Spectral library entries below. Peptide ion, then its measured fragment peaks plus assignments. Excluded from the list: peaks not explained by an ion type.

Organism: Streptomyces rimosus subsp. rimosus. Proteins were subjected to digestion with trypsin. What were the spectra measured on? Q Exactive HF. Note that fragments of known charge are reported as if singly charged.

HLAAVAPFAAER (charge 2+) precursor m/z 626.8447
110.072 57 imm H
112.088 7 imm R-NH3
158.093 8 y1-NH3
175.120 100 y1
223.156 31 a2
242.150 8 int(AAV)
251.151 31 b2
256.165 14 int(LAA)
268.168 44 int(VAP)
304.179 10 b3-H2O
690.361 10 y6
761.397 14 y7
860.471 7 y8
931.506 12 y9
1002.543 54 y10
1115.623 11 y11
Match confidence: 99%

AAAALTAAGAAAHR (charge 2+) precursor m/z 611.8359
86.097 40 imm L/I
110.072 100 imm H
112.087 6 imm R-NH3
115.087 7 a2
143.082 11 b2
158.092 9 y1-NH3
175.120 48 y1
200.104 4 int(AAG)
209.104 5 int(AH)
214.119 30 b3
256.167 4 int(AAL)
257.161 6 a4
285.157 22 b4
327.205 6 int(AAAL)
582.313 17 y6
603.327 4 parent-NH3^2
653.350 28 y7
724.387 31 y8
825.437 51 y9
938.517 17 y10
Match confidence: 99%

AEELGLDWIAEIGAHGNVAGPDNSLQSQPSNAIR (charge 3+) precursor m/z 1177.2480
330.130 50 b3
399.228 9 int(LGLD)
443.216 11 b4
500.238 16 b5
613.322 11 b6
657.370 100 y6
728.351 13 b7
785.424 21 y7
872.460 49 y8
914.426 17 b8
1000.518 41 y9
1027.511 13 b9
1067.539 21 y31^3
1113.593 31 y10
1200.630 10 y11
1252.132 21 y25^2
1308.674 11 y26^2
1314.681 42 y12
1526.757 33 y14
1583.780 76 y15
1654.818 60 y16
1867.946 9 y18
1924.953 32 y19
2062.009 25 y20
2190.067 53 y22
2303.159 28 y23
2414.188 9 y24-H2O
2432.197 25 y24
2486.209 18 y25-NH3
2503.227 63 y25
2784.371 17 y27-H2O
2802.397 57 y27
2900.411 21 y28-NH3
2917.419 78 y28
3069.520 13 y30-H2O
3087.527 88 y30
3200.604 18 y31
Match confidence: 99%

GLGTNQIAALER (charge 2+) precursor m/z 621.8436
86.097 100 imm L/I
101.072 11 imm Q
143.118 46 a2
171.113 24 b2
175.119 64 y1
228.135 21 b3
488.285 22 y4
559.321 85 y5
672.406 56 y6
783.440 9 y7-NH3
800.463 32 y7
914.509 35 y8
998.528 22 y9-NH3
1072.579 24 y10
Match confidence: 99%

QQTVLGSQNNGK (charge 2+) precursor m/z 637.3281
101.072 35 a1
129.103 33 y1-H2O
130.087 7 y1-NH3
147.113 14 y1
173.129 22 int(TV-CO)
201.124 7 int(TV)
204.135 19 y2
239.115 20 b2-H2O
240.098 33 b2-NH3
243.109 11 int(QN)
257.125 16 b2
318.179 18 y3
340.164 18 b3-H2O
341.146 56 b3-NH3
432.222 15 y4
439.233 7 b4-H2O
440.218 12 b4-NH3
543.256 7 y5-NH3
647.313 12 y6
687.312 16 y7-NH3
704.333 100 y7
800.393 18 y8-NH3
817.419 90 y8
916.486 18 y9
1017.536 31 y10
Match confidence: 99%

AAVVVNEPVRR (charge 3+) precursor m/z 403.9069
84.045 4 imm E-H2O
102.056 4 imm E
112.088 8 imm R-NH3
115.087 29 a2
143.082 18 b2
143.118 8 int(AV-CO)
158.093 16 y1-NH3
171.114 6 int(AV)
171.150 21 int(VV-CO)
175.119 100 y1
197.129 3 int(PV)
199.145 12 int(VV)
242.151 5 b3
385.717 9 y6^2
510.319 5 y4-NH3
527.344 13 y4
569.839 4 y10^2
753.406 7 y6-NH3
770.430 4 y6
869.498 47 y7
968.566 51 y8
1067.635 36 y9
Match confidence: 99%